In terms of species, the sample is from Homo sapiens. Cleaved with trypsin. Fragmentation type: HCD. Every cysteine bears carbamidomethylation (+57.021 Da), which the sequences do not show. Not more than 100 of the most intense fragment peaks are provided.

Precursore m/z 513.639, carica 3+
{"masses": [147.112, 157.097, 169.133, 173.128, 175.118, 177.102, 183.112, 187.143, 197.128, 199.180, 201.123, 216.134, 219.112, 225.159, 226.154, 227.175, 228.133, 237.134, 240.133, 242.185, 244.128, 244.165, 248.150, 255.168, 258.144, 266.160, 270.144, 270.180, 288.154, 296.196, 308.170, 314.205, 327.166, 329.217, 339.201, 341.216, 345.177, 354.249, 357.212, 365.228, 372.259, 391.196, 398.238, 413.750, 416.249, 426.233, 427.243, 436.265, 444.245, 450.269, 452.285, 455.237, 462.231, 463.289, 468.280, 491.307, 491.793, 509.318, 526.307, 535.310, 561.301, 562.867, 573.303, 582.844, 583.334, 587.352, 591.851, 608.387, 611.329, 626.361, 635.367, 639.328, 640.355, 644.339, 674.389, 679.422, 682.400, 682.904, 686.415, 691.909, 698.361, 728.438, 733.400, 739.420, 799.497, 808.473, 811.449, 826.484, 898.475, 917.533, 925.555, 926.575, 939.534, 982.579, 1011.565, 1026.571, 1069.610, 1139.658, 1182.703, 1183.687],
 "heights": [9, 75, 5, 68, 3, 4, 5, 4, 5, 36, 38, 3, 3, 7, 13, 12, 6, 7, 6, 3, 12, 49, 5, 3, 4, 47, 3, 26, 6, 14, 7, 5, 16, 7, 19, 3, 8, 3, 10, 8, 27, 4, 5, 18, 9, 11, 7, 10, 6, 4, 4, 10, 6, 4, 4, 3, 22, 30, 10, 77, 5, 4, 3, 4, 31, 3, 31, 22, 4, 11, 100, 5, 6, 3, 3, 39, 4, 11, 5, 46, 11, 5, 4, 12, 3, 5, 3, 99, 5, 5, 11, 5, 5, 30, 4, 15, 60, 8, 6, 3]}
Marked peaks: [(635.367, "y12²⁺"), (826.484, "y7"), (535.310, "y10²⁺"), (157.097, "b1"), (173.128, "int(LS-CO)"), (1069.610, "y10"), (244.165, "y2"), (266.160, "int(HK)"), (691.909, "y13²⁺"), (679.422, "y6"), (201.123, "int(LS)"), (583.334, "y11-NH3²⁺"), (591.851, "y11²⁺"), (982.579, "y9"), (509.318, "y4"), (372.259, "y3"), (270.180, "b2"), (608.387, "y5"), (491.793, "y9²⁺"), (339.201, "b3-H2O"), (413.750, "y7²⁺"), (296.196, "int(LSL-H2O)"), (226.154, "y2-H2O"), (244.128, "int(SGV)"), (626.361, "y12-H2O²⁺"), (682.904, "y13-H2O²⁺"), (925.555, "y8"), (455.237, "int(FAVH)"), (436.265, "int(AVHK)"), (357.212, "b3"), (526.307, "y10-H2O²⁺"), (147.112, "y1"), (365.228, "int(VHK)"), (345.177, "int(SLSG)"), (237.134, "int(VH)"), (329.217, "a3"), (308.170, "int(AVH)"), (288.154, "int(SLS)"), (240.133, "int(LSG-H2O)"), (1182.703, "y11"), (314.205, "int(LSL)"), (183.112, "int(LS-H2O)"), (258.144, "int(LSG)"), (582.844, "y11-H2O²⁺"), (452.285, "b4-H2O"), (391.196, "int(SGVF)"), (270.144, "int(SLS-H2O)"), (354.249, "y3-H2O"), (219.112, "int(FA)"), (242.185, "a2"), (491.307, "y4-H2O")]
Candidates, best first:
1. (carb)-LLSLSGVFAVHKPK, probability 0.99
Elemental formula: C72H119N19O18
Theoretical neutral mass: 1537.8980 Da
Backbone bonds with an ion: 13 of 13